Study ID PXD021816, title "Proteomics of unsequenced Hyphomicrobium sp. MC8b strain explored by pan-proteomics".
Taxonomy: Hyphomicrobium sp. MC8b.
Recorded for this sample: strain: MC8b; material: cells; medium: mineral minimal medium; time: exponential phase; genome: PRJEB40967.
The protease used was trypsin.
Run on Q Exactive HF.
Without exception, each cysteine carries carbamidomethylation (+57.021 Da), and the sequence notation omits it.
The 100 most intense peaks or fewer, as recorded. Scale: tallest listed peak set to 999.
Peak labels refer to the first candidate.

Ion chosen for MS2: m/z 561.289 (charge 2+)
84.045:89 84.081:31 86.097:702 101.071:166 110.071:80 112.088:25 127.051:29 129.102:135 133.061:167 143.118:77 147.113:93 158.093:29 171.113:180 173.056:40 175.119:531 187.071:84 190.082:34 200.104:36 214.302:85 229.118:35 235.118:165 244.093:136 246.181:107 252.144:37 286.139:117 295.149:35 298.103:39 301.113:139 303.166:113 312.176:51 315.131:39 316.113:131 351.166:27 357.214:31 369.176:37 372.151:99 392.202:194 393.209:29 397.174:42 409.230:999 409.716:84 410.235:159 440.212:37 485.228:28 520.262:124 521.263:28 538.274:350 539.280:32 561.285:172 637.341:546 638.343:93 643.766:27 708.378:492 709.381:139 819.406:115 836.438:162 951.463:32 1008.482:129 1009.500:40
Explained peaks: 84.05 [E-H2O immonium] | 86.10 [L/I immonium] | 101.07 [Q immonium] | 110.07 [H immonium] | 112.09 [R-NH3 immonium] | 143.12 [a2] | 158.09 [y1-NH3] | 171.11 [b2] | 173.06 [int. GD] | 175.12 [y1] | 200.10 [int. QA] | 229.12 [int. VE] | 235.12 [int. PH] | 244.09 [int. DQ] | 286.14 [b3] | 295.15 [y2-NH3] | 301.11 [int. GDQ] | 312.18 [y2] | 315.13 [int. DQA] | 372.15 [int. GDQA] | 392.20 [y3-NH3] | 393.21 [y3-NH3 13C] | 397.17 [b4-NH3] | 409.23 [y3] | 409.72 [y7-H2O²⁺] | 410.24 [y3 13C] | 520.26 [y4-H2O] | 521.26 [y4-H2O 13C] | 538.27 [y4] | 539.28 [y4 13C] | 561.29 [p²⁺] | 637.34 [y5] | 638.34 [y5 13C] | 708.38 [y6] | 709.38 [y6 13C] | 819.41 [y7-NH3] | 836.44 [y7] | 951.46 [y8] | 1008.48 [y9]
Assignment: LGDQAVEPHR
Probability: 0.99
Modified residues: none | Intensity explained: 84% | Bonds covered: 9 of 9 | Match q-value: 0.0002 | Protein: Energy-dependent translational throttle protein EttA (ettA, A0A1I7NWI9) | Order taken from the database: none